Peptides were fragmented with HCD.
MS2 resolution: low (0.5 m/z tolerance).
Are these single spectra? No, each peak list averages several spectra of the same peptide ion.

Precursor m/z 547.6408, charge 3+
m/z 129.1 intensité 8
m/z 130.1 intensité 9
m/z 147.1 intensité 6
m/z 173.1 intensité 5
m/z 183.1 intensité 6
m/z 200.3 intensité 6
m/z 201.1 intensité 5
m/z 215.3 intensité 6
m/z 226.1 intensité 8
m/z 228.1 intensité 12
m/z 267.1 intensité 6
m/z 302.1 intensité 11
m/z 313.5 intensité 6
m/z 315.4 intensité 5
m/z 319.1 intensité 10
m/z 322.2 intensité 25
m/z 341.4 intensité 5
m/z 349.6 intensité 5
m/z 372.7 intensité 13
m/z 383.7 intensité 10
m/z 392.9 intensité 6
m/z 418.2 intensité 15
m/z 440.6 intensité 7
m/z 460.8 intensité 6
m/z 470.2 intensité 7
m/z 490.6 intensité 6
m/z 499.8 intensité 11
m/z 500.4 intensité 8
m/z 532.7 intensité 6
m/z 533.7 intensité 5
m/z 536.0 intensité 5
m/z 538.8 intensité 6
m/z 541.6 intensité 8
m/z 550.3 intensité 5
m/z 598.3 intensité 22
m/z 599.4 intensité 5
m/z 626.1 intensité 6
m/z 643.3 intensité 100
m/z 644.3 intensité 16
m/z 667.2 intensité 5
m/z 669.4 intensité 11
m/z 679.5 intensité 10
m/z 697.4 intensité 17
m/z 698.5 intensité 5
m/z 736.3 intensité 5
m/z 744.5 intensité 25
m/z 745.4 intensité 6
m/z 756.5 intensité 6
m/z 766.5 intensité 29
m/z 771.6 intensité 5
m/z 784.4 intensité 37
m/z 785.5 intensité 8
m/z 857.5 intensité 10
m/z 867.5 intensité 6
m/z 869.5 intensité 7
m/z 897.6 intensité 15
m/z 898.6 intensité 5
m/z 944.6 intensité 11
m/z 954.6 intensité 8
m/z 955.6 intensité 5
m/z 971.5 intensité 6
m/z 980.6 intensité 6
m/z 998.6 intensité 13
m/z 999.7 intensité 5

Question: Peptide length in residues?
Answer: Residue count: 15.

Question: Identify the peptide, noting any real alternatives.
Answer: IRAEQVSITPQVSGR
Est. probability: 0.99

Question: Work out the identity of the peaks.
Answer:
302.1  y3-NH3
319.1  y3
322.2  y6^2+
341.4  b3
372.7  y7^2+
383.7  b7-H2O^2+
392.9  b7^2+
418.2  y4
470.2  b4
499.8  b9^2+
598.3  b5
599.4  b5 M+1
643.3  y6
644.3  y6 M+1
669.4  a6
679.5  b6-H2O
697.4  b6
698.5  b6 M+1
744.5  y7
745.4  y7 M+1
766.5  b7-H2O
784.4  b7
785.5  b7 M+1
857.5  y8
897.6  b8
898.6  b8 M+1
944.6  y9
980.6  b9-H2O
998.6  b9
999.7  b9 M+1

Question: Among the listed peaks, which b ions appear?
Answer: b3, b4, b5, b6, b7, b8 and b9.

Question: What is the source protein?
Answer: Uncharacterized protein YdhJ (ydhJ, P76185), residues 40 to 54.

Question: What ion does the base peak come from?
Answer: m/z 643.3, ion y6, the last 6 residues (PQVSGR), charge 1+.

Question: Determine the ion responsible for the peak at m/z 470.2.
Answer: Peak m/z 470.2 -> b4: the first 4 residues (IRAE), charge 1+.